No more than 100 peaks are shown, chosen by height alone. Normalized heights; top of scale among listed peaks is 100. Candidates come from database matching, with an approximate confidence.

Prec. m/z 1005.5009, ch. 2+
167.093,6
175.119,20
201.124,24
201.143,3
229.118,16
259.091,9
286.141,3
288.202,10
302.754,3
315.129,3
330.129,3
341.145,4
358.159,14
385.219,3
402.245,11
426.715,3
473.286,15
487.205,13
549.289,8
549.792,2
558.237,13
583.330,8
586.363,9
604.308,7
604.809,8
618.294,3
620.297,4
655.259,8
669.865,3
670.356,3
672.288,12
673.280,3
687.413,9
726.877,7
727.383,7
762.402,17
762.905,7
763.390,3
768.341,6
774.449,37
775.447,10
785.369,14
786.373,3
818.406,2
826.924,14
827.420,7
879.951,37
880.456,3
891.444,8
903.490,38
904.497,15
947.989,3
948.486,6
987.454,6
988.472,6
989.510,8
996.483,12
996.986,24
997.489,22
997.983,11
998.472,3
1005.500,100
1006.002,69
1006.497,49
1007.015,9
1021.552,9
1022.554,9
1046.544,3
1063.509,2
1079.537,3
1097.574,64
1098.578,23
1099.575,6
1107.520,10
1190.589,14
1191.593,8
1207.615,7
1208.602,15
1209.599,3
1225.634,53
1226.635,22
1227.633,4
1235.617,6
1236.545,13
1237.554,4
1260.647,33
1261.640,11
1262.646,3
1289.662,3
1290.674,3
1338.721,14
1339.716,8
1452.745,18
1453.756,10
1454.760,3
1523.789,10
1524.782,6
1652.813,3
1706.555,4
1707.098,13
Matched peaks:
175.119 y1+
288.202 y2+
402.245 y3+
473.286 y4+
586.363 y5+
687.413 y6+
774.449 y7+
903.490 y8+
1097.574 y9+
549.289 y9++
1225.634 y10+
1338.721 y11+
669.865 y11++
1452.745 y12+
726.877 y12++
1523.789 y13+
762.402 y13++
1652.813 y14+
826.924 y14++
891.444 y15++
947.989 y16++
229.118 b2+
358.159 b3+
487.205 b4+
558.237 b5+
672.288 b6+
785.369 b7+
1107.520 b9+
1236.545 b10+
385.219 y3-NH3+
1207.615 y10-H2O+
1208.602 y10-NH3+
604.308 y10-H2O++
604.809 y10-NH3++
818.406 y14-NH3++
655.259 b6-NH3+
768.341 b7-NH3+
201.124 a2+
996.483 parent-H2O++
996.986 parent-NH3++
1005.500 parent++
259.091 int(EE)
315.129 int(EAN)
330.129 int(EEA)
549.792 y9++ M+1
727.383 y12++ M+1
762.905 y13++ M+1
775.447 y7+ M+1
786.373 b7+ M+1
827.420 y14++ M+1
904.497 y8+ M+1
948.486 y16++ M+1
997.489 parent-NH3++ M+1
997.983 parent-NH3++ M+2
1006.002 parent++ M+1
1006.497 parent++ M+2
1098.578 y9+ M+1
1099.575 y9+ M+2
1209.599 y10-NH3+ M+1
1226.635 y10+ M+1
1227.633 y10+ M+2
1237.554 b10+ M+1
1339.716 y11+ M+1
1453.756 y12+ M+1
1454.760 y12+ M+2
1524.782 y13+ M+1
ID: DLEEANIQH(+57.02)ESTLANLR
Match confidence: fairly high
Modified residues: carbamidomethylation on H9; Chemical formula: C83H136N26O32; Bond coverage: 16 of 16

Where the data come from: The sample was obtained from Drosophila melanogaster. The digesting enzyme was trypsin. Instrument: Q Exactive HF (fragmentation by HCD).